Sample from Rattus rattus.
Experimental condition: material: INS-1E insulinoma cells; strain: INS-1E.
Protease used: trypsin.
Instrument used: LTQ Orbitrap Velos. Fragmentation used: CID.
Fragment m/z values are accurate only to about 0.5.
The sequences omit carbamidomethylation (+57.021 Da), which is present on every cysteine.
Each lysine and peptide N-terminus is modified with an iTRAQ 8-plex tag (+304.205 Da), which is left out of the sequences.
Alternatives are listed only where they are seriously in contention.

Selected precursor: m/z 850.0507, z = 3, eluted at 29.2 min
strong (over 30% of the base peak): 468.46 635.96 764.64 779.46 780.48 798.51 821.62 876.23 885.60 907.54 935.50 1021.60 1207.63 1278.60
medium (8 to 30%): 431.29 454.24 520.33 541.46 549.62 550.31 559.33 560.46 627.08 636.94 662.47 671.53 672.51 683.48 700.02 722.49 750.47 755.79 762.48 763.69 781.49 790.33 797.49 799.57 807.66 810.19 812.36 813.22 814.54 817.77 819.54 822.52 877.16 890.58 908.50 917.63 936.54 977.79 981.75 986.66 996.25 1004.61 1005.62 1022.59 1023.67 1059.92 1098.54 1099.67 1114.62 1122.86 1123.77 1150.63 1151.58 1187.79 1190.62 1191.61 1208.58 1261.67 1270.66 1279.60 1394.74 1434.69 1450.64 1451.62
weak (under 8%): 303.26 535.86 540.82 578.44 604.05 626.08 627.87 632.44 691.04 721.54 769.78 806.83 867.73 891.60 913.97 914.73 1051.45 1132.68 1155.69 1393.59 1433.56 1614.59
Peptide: TNYDHYGDAGENQGYQQQR
P(correct): 99%
Monoisotopic mass: 2547.1318 Da; Precursor error: -0.6 ppm; Matched intensity: 68%; Backbone bonds with an ion: 17 of 18; Order taken from the database: T1-N2
Peaks accounted for: 798.51 b4 | 779.46 y6 | 635.96 b8++ | 935.50 b5 | 1021.60 y8 | 1207.63 y10 | 764.64 b11++ | 1278.60 y11 | 468.46 b5++ | 780.48 y6 13C | 821.62 b12++ | 885.60 b13++ | 907.54 y7 | 876.23 y15++ | 700.02 b10++ | 671.53 b9++ | 1450.64 y13 | 1022.59 y8 13C | 1208.58 y10 13C | 559.33 y4 | 1279.60 y11 13C | 936.54 b5 13C | 722.49 y5 | 799.57 b4 13C | 1451.62 y13 13C | 1150.63 y9 | 431.29 y3 | 807.66 y14++ | 986.66 b15-H2O++ | 1261.67 y11-NH3 | 908.50 y7 13C | 1270.66 b8 | 1190.62 y10-NH3 | 683.48 b3 | 1151.58 y9 13C | 1098.54 b6 | 662.47 b9-H2O++ | 520.33 b2 | 1114.62 b17-H2O++ | 1187.79 b18++ | 913.97 b14++ | 1393.59 y12 | 1155.69 b7 | 1132.68 y9-H2O | 303.26 y2 | 691.04 b10-H2O++